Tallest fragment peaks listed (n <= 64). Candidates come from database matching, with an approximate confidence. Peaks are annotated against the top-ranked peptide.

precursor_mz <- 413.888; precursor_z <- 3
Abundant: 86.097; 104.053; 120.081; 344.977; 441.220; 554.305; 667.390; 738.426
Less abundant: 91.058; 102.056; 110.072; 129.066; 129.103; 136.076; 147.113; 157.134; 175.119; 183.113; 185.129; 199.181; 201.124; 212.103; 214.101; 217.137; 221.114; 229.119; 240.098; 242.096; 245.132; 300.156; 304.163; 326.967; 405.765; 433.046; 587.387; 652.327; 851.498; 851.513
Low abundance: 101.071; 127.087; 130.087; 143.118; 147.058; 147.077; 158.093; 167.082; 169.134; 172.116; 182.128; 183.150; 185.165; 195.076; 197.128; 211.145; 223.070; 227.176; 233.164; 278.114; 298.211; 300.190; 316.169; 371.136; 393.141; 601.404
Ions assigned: 86.10: L/I immonium; 101.07: Q immonium; 102.06: a1; 104.05: M immonium; 110.07: H immonium; 157.13: internal LA-CO; 158.09: y1-NH3; 175.12: y1; 185.13: internal LA; 199.18: internal LL-CO; 217.14: internal ML-CO; 221.11: y3^2; 227.18: internal LL; 240.10: b2-H2O; 245.13: internal ML; 298.21: internal LAL; 304.16: y2; 316.17: internal MLA; 371.14: b3-H2O; 441.22: y3; 554.31: y4; 667.39: y5; 738.43: y6; 851.51: y7
Shortlist:
  EQMLALLHER (0.99)
Elemental formula: C53H90N16O16S; Backbone bonds with an ion: 7 of 9; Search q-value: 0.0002; Taxon: Enterobacter cloacae

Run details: The sample derives from Enterobacter cloacae. Sample details: strain: ATCC 23355; material: cell lysate; extract: streptavidin enrichment of click-labelled proteins. Peptides were generated by digestion with trypsin. Run on Q Exactive Plus. These are deconvoluted peaks, so an ion of higher charge, the precursor included, can appear at its 1+ m/z.